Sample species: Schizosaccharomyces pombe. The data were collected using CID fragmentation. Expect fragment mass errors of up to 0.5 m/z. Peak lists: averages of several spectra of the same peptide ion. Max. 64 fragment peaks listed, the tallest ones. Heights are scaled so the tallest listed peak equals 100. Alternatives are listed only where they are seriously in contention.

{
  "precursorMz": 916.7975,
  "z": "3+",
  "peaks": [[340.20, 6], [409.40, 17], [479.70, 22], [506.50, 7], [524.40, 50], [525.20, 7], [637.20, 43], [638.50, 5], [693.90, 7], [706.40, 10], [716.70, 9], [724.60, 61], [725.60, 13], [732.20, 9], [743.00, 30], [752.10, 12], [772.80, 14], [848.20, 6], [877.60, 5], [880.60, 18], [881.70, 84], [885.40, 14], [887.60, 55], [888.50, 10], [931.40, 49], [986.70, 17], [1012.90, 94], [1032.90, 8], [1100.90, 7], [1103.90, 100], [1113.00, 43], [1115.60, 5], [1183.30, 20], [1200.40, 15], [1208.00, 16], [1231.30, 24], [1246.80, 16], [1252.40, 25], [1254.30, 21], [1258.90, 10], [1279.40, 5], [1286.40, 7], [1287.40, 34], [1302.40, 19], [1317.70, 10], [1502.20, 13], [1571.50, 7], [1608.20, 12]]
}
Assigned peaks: 409.40: y3 +YAR, 524.40: y4 +D, 637.20: y5 +L, 724.60: y6 +S, 887.60: y7 +Y, 986.70: y8 +V, 1246.80: y10 +LF, 1103.90: b12, 752.10: b17++, 931.40: b20++ +LFV, 1012.90: b21++ +Y, 1113.00: b23++ +SL, 1252.40: b25++ +DY, 506.50: y4-H2O, 706.40: y6-H2O, 1115.60: y9-H2O, 743.00: b17-H2O++, 725.60: y6 M+1, 888.50: y7 M+1
Top candidate: WFAGNLASGGAAGAASLLFVYSLDYAR - 0.90
PTMs: none; Molecular formula: C128H186N32O36; Calculated mass: 2747.3708 Da; Bond coverage: 9 of 26; Taxon: Schizosaccharomyces pombe